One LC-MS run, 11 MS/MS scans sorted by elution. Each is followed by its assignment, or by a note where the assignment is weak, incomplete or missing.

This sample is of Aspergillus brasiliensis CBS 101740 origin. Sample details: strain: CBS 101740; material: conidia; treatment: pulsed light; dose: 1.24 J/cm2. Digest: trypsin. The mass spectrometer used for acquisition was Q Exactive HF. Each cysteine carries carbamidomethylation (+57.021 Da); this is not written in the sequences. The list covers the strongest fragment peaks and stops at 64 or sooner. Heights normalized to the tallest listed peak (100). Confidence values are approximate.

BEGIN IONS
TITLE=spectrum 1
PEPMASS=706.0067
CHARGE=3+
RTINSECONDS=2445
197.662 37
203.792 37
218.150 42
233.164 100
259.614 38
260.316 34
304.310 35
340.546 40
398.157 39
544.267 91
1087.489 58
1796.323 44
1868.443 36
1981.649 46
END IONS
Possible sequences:
  LFTAAVQCHPAM[Oxidation]LDPNDAK via the M+1 peak | 40%
Fragment annotation: 218.150 = y(2); 233.164 = a(2); 544.267 = y(5); 1087.489 = y(10)

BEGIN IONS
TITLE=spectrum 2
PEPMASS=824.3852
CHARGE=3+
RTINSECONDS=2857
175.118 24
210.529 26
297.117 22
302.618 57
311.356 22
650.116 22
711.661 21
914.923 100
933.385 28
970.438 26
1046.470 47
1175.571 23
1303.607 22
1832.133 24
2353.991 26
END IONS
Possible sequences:
  QANEAQPGEELEKLEQENEER via the M+1 peak | 90%
Modifications: none | Species: Aspergillus brasiliensis | Residues whose order the peaks leave open: Q1-Q6, P7-L11, E12-K13, E15-E20
Fragment annotation: 175.118 = y(1); 297.117 = b(3)-NH3; 914.923 = y(15)²⁺; 933.385 = y(7); 970.438 = y(16)-NH3²⁺; 1046.470 = y(8); 1303.607 = y(10)

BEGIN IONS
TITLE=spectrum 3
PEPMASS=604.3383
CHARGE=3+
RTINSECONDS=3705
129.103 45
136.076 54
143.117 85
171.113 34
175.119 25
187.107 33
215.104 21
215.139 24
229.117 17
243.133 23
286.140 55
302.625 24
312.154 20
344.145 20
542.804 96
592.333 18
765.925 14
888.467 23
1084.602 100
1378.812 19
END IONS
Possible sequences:
  GLDVEIVPVDLAKGEQK via the M+1 peak | 90%
Modifications: none | Species: Aspergillus brasiliensis | Residues whose order the peaks leave open: G1-L2, V4-I6, P8-K17
Fragment annotation: 129.103 = y(1)-H2O; 143.117 = a(2); 171.113 = b(2); 187.107 = int DV-CO; 215.104 = int DV; 215.139 = int EI-CO; 229.117 = int LD; 243.133 = int EI; 286.140 = b(3); 312.154 = int PVD; 344.145 = int DVE; 542.804 = y(10)²⁺; 592.333 = y(11)²⁺; 1084.602 = y(10)

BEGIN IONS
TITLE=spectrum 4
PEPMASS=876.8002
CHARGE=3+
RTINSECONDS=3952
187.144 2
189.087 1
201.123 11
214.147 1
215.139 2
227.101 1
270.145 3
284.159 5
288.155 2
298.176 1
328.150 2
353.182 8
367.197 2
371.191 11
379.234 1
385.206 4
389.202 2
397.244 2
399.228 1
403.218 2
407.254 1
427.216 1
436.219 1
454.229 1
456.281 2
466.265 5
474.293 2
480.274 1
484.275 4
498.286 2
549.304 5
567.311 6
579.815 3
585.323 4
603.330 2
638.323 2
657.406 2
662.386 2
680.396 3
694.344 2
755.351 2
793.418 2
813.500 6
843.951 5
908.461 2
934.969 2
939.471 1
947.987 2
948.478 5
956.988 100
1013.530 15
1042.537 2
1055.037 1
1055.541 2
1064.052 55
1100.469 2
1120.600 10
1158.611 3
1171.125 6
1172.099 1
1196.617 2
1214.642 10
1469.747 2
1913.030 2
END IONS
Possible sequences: no reliable match

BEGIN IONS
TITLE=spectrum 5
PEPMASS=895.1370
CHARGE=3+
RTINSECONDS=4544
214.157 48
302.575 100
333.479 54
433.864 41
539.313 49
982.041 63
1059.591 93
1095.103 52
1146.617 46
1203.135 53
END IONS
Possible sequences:
  YNDTAGVQLQMLSAIPPGPVEGLRR via the M+1 peak | 35%
  YN[Deamidated]DTAGVQLQMLSAIPPGPVEGLRR | 20%
The 1 Da shift has two readings: isotope or deamidation.
Fragment annotation (best match): 539.313 = y(10)²⁺; 1059.591 = y(20)²⁺; 1095.103 = y(21)²⁺; 1203.135 = y(23)²⁺

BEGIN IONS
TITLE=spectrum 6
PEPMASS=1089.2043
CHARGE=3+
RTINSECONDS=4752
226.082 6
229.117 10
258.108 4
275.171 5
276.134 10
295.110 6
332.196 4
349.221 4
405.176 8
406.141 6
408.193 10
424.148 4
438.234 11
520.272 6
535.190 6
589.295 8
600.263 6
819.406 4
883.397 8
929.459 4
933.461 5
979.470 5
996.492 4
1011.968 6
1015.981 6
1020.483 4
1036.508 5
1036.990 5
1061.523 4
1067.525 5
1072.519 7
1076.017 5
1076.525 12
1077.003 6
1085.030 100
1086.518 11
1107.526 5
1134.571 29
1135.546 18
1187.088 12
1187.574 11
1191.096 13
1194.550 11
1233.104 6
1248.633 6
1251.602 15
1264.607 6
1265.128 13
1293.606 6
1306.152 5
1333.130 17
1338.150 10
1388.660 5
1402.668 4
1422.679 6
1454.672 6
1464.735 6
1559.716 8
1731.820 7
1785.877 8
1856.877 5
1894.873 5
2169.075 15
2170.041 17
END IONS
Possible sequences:
  LAFQEFM[Oxidation]IVPNTASSFSEGLRQGAEVYQK via the M+2 peak | 99%
Modifications: oxidation on M7 | Species: Aspergillus brasiliensis | Residues whose order the peaks leave open: L1-F3, S14-F16, S17-V26, Q28-K29
Fragment annotation: 229.117 = int EV; 258.108 = int QE; 275.171 = y(2); 276.134 = int FQ; 295.110 = int FM[Oxidation]; 332.196 = b(3); 405.176 = int FQE; 408.193 = int FM[Oxidation]I; 438.234 = y(3); 520.272 = y(4)-NH3; 589.295 = b(5); 819.406 = b(7)-CH4SO; 883.397 = b(7); 979.470 = y(18)²⁺; 996.492 = b(8); 1036.508 = y(19)²⁺; 1061.523 = y(9)-NH3; 1076.017 = y(20)-H2O²⁺; 1076.525 = y(20)-NH3²⁺; 1085.030 = y(20)²⁺; 1134.571 = y(21)²⁺; 1191.096 = y(22)²⁺; 1264.607 = y(23)²⁺; 1306.152 = y(24)-CH4SO²⁺; 1338.150 = y(24)²⁺; 1402.668 = y(25)²⁺; 1464.735 = y(13); 1785.877 = y(16); 1856.877 = y(17); 2169.075 = y(20)

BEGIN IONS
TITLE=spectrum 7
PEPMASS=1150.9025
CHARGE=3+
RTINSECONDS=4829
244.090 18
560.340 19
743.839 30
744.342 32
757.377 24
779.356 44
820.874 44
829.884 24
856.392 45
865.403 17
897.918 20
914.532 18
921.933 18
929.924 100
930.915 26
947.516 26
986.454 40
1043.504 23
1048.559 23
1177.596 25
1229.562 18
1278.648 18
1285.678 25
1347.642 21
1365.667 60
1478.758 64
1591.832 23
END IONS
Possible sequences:
  RGETHM[Oxidation]AVSMLQEATAEILSTETSATQLSAAAK via the M+1 peak | 50%
  RGETHMAVSM[Oxidation]LQEATAEILSTETSATQLSAAAK via the M+1 peak | 35%
The site of the modification is ambiguous.
Species: Aspergillus brasiliensis
Fragment annotation (best match): 560.340 = y(6); 743.839 = b(13)²⁺; 744.342 = b(13)²⁺ iso1; 779.356 = b(14)²⁺; 820.874 = b(15)-H2O²⁺; 829.884 = b(15)²⁺; 856.392 = b(16)-H2O²⁺; 865.403 = b(16)²⁺; 929.924 = b(17)²⁺; 947.516 = y(10); 986.454 = b(18)²⁺; 1048.559 = y(11); 1177.596 = y(12); 1229.562 = b(11); 1278.648 = y(13); 1365.667 = y(14); 1478.758 = y(15); 1591.832 = y(16)

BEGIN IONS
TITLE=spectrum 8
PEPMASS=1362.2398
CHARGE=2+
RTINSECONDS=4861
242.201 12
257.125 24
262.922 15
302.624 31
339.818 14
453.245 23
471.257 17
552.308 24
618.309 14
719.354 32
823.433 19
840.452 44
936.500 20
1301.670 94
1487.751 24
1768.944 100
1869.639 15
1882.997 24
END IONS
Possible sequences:
  NAALTVGNVLPLASVPEGTVVTNVEEK via the M+2 peak | 90%
Modifications: none | Species: Aspergillus brasiliensis | Residues whose order the peaks leave open: N1-A3, L4-T5, V6-V9, P11-A13, S14-V15, P16-V21, N23-K27
Fragment annotation: 257.125 = b(3); 453.245 = b(5)-H2O; 471.257 = b(5); 552.308 = b(6)-H2O; 618.309 = y(5); 719.354 = y(6); 823.433 = b(9)-NH3; 840.452 = b(9); 936.500 = b(10)-NH3; 1301.670 = y(12); 1487.751 = y(14); 1768.944 = y(17)

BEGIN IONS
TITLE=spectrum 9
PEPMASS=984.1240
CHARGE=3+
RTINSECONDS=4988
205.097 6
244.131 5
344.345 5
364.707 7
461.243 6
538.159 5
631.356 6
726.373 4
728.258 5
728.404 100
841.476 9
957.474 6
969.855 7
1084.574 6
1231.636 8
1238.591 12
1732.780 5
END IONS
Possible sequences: no reliable match

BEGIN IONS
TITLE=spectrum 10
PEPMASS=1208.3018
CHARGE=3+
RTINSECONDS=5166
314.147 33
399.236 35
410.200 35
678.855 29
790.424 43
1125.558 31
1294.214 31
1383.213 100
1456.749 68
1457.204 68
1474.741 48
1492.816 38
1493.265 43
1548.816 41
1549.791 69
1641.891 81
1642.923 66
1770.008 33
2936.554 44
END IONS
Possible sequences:
  AGNALVIAFPGSGAFGTSAYKPEASVLAALLGGESSIK via the M+1 peak | 50%
  AGN[Deamidated]ALVIAFPGSGAFGTSAYKPEASVLAALLGGESSIK | 10%
The 1 Da shift has two readings: isotope or deamidation.
Fragment annotation (best match): 314.147 = b(4); 410.200 = b(5)-NH3; 790.424 = y(8); 1383.213 = y(29)²⁺; 1456.749 = y(30)²⁺; 1492.816 = b(32)-H2O²⁺; 1493.265 = b(32)-NH3²⁺; 1548.816 = y(32)²⁺; 1641.891 = y(17); 1770.008 = y(18)

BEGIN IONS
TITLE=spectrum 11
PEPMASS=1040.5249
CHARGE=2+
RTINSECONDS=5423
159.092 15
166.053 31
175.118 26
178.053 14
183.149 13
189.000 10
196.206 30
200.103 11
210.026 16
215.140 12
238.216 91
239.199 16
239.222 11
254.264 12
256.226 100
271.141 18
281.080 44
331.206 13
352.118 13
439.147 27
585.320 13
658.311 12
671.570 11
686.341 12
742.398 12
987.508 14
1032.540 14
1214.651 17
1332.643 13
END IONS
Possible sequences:
  QAAITGELVEIITGATASADM[Oxidation] via the M+2 peak | 90%
Modifications: oxidation on M21 | Species: Aspergillus brasiliensis | Residues whose order the peaks leave open: Q1-A2, I4-A17
Fragment annotation: 166.053 = y(1); 200.103 = b(2); 271.141 = b(3); 281.080 = y(2); 352.118 = y(3); 439.147 = y(4)